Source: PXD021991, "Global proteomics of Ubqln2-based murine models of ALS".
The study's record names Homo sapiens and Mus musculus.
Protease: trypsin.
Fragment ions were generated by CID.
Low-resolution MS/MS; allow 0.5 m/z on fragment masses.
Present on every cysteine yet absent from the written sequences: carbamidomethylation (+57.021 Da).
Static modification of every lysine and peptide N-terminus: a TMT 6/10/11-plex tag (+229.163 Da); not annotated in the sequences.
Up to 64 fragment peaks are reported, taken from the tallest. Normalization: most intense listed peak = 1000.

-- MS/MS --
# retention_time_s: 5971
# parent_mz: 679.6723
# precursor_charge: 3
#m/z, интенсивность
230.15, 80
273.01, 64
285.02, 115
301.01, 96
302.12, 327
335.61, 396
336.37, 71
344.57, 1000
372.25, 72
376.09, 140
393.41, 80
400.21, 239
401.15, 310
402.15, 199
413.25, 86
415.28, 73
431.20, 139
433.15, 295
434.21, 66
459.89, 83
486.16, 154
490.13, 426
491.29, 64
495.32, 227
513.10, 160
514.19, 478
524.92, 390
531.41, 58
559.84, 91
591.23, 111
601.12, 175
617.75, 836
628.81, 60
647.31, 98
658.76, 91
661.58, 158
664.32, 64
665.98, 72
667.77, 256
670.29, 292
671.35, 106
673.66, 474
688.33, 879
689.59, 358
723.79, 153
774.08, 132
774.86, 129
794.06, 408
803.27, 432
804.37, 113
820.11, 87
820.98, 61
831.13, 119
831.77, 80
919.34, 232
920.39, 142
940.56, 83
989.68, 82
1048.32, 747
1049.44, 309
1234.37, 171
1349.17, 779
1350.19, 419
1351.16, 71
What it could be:
#1 VEDSCVEWDPTGGK (99%)
PTMs: only the fixed ones
Backbone bonds with an ion: 10 of 13
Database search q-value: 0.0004
Protein match: FSD1-like protein (Fsd1l, Q8BYN5)
Position in protein: 283-296
Precursor neutral mass: 2035.995 Da
Peak identities:
mz,ion
301.01,a1
344.57,y5²⁺
376.09,y1
415.28,y2-H2O
433.15,y2
434.21,y2 iso1
486.16,y7-H2O²⁺
490.13,y3
491.29,y3 iso1
495.32,y7²⁺
524.92,b7²⁺
559.84,y8²⁺
591.23,y4
617.75,b8²⁺
670.29,y5-H2O
671.35,y5-H2O iso1
673.66,prec-H2O³⁺
688.33,y5
689.59,y10²⁺
723.79,b10²⁺ or y11-H2O²⁺
774.08,b11²⁺
803.27,y6
804.37,y6 iso1
820.11,b5
831.13,b13²⁺
919.34,b6
920.39,b6 iso1
1048.32,b7
1049.44,b7 iso1
1234.37,b8